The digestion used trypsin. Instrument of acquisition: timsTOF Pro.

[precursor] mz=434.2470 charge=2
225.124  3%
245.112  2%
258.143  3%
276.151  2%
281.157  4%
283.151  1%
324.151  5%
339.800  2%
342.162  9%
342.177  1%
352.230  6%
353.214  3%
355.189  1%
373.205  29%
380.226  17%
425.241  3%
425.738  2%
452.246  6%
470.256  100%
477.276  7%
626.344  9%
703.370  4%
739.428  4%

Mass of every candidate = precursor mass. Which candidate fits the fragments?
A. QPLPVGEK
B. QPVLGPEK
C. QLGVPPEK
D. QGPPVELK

Answer C: QLGVPPEK. Count the b and y ions that match: 2 for A, 3 for B, 5 for C and 1 for D.

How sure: 99%
Identified fragments: 470.256 (y4+) | 373.205 (y3+) | 380.226 (b4-H2O+) | 626.344 (y6+) | 477.276 (b5-H2O+) | 452.246 (y4-H2O+) | 324.151 (internal PPE) | 281.157 (b3-H2O+) | 739.428 (y7+) | 703.370 (b7-H2O+) | 258.143 (y2-H2O+) | 425.241 (precursor-H2O++) | 276.151 (y2+) | 425.738 (precursor-NH3++)